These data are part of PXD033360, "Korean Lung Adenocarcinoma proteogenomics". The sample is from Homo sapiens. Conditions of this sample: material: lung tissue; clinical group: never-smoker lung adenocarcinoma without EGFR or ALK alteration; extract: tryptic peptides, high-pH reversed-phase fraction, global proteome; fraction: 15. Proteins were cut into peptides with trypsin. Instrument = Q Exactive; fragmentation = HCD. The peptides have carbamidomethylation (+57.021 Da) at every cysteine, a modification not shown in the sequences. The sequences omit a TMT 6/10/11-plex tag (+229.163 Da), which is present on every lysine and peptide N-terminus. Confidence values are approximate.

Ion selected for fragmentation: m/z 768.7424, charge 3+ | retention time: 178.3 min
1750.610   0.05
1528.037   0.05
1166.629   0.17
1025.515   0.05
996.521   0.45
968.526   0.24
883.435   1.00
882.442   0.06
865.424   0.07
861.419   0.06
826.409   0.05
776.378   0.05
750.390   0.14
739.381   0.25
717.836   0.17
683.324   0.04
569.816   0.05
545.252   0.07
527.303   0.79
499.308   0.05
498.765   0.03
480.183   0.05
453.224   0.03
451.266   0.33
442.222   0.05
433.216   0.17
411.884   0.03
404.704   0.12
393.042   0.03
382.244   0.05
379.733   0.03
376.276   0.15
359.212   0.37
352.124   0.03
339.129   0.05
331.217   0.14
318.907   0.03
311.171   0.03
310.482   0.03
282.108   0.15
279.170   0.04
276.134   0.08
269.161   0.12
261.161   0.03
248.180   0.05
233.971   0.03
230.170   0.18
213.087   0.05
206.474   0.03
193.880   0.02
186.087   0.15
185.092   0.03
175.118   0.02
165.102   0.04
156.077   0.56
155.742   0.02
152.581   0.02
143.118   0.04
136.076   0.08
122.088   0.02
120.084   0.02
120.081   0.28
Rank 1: EPAPDSGLLGLFQGQNS[Dehydrated]LLH (confidence 0.90)
Modifications: dehydration on S17; Chemical formula: C101[13C]4H163N26[15N]O31; Share of listed intensity explained: 74%; Cleavages seen: 13 of 19; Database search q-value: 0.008; Protein's organism: Homo sapiens; Observed mass: 2303.205 Da; Stretches of unproven order: P2-A3, P4-D5, L9-G10, F12-Q13, G14-N16
Fragment assignments: 156.077 is y1, 269.161 is y2, 382.244 is y3, 451.266 is y4, 750.390 is y7, 1025.515 is y9, 359.212 is b1, 527.303 is b3, 739.381 is b5, 826.409 is b6, 883.435 is b7, 996.521 is b8, 1166.629 is b10, 861.419 is y8-NH3, 865.424 is b7-H2O, 331.217 is a1, 499.308 is a3, 968.526 is a8, 185.092 is internal-PD-CO, 186.087 is internal-QG, 213.087 is internal-PD, 261.161 is internal-LF, 276.134 is internal-FQ, 120.081 is Imm-F, 230.170 is intact tag